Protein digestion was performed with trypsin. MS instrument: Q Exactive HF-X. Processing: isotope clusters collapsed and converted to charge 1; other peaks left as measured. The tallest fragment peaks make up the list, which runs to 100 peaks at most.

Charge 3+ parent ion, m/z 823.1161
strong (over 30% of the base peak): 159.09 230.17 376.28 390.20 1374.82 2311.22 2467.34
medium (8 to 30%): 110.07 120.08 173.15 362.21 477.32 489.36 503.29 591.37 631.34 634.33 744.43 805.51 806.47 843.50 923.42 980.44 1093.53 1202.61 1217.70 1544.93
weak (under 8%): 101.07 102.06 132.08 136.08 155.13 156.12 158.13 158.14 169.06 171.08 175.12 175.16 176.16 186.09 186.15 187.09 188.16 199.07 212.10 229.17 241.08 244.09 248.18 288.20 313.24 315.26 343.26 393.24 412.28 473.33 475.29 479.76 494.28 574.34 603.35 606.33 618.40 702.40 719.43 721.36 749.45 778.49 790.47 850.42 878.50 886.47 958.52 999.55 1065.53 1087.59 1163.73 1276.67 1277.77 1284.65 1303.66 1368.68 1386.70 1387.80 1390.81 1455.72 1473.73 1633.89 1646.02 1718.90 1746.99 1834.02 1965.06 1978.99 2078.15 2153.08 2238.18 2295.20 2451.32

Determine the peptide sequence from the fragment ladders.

With m/z 823.1161 and charge 3+, the precursor has a neutral mass of 2466.326 Da.

y series | from C-terminus | start H2O + H+ (19.018):
y1 376.28: +357.26 = K(+229.16)
y2 489.36: +113.08 = L/I
y3 618.40: +129.04 = E
y4 749.45: +131.05 = M
y5 806.47: +57.02 = G
y6 1163.73: +357.26 = K(+229.16)
y7 1277.77: +114.04 = N
y8 1374.82: +97.05 = P
y10 1544.93: +170.11 = a gap that could be A + V, or G + L/I
y12 1746.99: +202.06 = a gap that could be A + M, or D + S
y13 1834.02: +87.03 = S
y14 1965.06: +131.04 = M
y15 2078.15: +113.09 = L/I
Last y ion to MH+: 389.18 = C(+57.02) with the terminal +229.16

b series, reading in from the N-terminus, initial value a proton (1.007):
b1 390.20: +389.19 = C(+57.02) with the terminal +229.16
b2 503.29: +113.09 = L/I
b3 634.33: +131.04 = M
b4 721.36: +87.03 = S
b6 923.42: +202.06 = a gap that could be A + M, or D + S
b7 980.44: +57.02 = G
b8 1093.53: +113.09 = L/I
b? 1718.90: +625.37 = a gap, left open
b? 1978.99: +260.09 = a gap that could be E + M
From the final b ion to the full peptide (MH+, water subtracted): 470.33 = a gap that could be K(+229.16) + L/I

Together the steps give (+229.16)-C(+57.02)LMS[gap 202.06]GLPNK(+229.16)GMELK(+229.16), with each open stretch written as its mass. I and L are not distinguished.

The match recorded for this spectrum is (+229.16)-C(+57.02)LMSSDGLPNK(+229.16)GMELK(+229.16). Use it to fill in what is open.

- SD: calculated 202.059, observed 202.06
Whole peptide: calculated 2466.325 Da, measured 2466.326.

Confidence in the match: 99%
Marked peaks:
cleaved tag	230.17
precursor	2467.34
y8	1374.82
y1	376.28
b1	390.20
b6	923.42
y10	1544.93
b7	980.44
b2	503.29
a1	362.21
b3	634.33
y5	806.47
y2	489.36
b8	1093.53
a8	1065.53
a2	475.29
y6	1163.73
b4	721.36
y3	618.40
b14	1978.99
y13	1834.02
y14	1965.06
y4	749.45
b12	1718.90
PNK(+229.16)GME internal	886.47
y7	1277.77
a3	606.33
immonium E	102.06
y15	2078.15
y12	1746.99